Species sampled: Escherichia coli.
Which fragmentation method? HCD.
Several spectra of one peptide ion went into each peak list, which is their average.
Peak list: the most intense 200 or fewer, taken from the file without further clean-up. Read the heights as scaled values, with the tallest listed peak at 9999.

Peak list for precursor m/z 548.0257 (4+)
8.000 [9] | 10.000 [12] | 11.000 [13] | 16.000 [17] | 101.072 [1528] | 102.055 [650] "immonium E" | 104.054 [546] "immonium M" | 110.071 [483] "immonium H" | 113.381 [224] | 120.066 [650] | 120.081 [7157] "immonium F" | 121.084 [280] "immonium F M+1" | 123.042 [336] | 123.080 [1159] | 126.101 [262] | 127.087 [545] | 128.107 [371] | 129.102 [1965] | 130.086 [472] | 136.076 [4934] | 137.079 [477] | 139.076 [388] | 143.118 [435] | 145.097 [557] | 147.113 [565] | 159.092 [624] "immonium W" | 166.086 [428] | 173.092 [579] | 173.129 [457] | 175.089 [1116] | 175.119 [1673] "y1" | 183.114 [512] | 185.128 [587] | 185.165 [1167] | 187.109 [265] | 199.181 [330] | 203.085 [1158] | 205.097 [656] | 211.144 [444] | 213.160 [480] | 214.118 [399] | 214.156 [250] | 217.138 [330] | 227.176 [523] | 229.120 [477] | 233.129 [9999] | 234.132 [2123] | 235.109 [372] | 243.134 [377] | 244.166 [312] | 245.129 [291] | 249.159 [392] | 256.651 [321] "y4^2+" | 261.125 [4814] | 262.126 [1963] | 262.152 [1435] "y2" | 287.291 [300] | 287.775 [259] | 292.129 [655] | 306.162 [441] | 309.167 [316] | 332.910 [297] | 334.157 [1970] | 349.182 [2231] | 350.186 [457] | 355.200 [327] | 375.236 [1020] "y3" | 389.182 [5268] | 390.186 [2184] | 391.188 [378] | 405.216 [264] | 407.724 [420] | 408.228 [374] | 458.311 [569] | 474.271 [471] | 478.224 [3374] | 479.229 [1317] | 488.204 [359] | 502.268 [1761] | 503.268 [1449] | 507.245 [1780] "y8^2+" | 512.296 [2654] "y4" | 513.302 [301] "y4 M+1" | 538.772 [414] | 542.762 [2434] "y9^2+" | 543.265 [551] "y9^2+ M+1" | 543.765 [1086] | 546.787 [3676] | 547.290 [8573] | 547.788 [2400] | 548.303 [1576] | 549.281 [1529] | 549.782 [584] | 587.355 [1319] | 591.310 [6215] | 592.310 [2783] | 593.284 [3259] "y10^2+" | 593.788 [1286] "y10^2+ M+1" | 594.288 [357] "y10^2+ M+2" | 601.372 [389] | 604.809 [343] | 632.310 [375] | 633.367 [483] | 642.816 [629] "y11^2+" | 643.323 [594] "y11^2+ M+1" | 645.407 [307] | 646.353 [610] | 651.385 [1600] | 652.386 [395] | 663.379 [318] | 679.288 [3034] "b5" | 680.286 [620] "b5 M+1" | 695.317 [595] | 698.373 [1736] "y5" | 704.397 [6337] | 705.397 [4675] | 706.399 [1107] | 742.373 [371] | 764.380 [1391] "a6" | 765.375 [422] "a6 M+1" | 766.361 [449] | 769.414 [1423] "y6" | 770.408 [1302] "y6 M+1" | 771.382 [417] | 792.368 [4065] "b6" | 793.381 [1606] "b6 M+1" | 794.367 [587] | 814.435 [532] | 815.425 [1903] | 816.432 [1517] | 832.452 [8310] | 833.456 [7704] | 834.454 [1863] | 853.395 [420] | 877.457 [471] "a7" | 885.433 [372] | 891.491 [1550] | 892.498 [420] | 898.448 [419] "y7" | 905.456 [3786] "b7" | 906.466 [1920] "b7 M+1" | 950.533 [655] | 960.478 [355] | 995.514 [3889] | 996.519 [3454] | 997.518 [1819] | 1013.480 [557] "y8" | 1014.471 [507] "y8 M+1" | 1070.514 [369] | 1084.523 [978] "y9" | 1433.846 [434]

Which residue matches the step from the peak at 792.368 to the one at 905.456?
The separation is 113.088, consistent with leucine or isoleucine (L/I) at residue mass 113.084.

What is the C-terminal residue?
Arginine, written R.

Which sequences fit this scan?
DRFEMLLVTADEAWHISR
Confidence in the match: 0.99
Other contenders: -